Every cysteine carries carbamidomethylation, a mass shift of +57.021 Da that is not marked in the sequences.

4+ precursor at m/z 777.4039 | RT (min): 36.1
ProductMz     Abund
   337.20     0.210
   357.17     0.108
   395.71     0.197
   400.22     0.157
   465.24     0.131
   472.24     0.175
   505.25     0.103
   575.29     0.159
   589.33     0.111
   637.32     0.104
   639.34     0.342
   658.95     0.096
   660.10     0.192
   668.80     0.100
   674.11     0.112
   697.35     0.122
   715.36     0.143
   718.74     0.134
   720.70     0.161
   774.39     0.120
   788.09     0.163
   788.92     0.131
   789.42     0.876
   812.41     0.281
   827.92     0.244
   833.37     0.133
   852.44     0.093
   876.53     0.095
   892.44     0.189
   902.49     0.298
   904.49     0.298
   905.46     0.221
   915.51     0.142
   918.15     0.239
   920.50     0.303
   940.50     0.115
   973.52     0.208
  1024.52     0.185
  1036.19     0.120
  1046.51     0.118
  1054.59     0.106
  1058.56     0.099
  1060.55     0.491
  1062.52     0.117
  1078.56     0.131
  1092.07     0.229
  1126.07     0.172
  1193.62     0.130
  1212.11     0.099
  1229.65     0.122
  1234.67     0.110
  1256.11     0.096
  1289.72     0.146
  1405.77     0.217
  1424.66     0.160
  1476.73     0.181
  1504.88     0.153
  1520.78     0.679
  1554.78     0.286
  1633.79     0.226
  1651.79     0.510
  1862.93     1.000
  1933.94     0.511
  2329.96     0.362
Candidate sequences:
#1 KVADALTNAVAHVDDMPNALSALS(-h2o)DLHAHK (0.15)
#2 KVADALTNAVAHVDDMPNALSALSD(-h2o)LHAHK (0.10)
#3 something unlisted (0.75)
Identified fragments for the first candidate:
y3-H2O	337.20
int(VADA)	357.17
int(ALTN)	400.22
y8	902.49
y9	973.52
b11	1054.59
y10	1060.55
y20 2+	1062.52
b14	1405.77
b15	1520.78
b16-H2O	1633.79
b16	1651.79
b18	1862.93
b19	1933.94

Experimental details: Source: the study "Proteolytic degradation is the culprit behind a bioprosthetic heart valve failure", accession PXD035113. The sample was obtained from Homo sapiens. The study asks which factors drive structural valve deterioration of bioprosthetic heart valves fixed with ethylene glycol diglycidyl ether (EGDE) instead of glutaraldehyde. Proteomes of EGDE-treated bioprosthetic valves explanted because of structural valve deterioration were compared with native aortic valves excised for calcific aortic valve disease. The peptides come from proteins digested with trypsin. The measurements were made on maXis.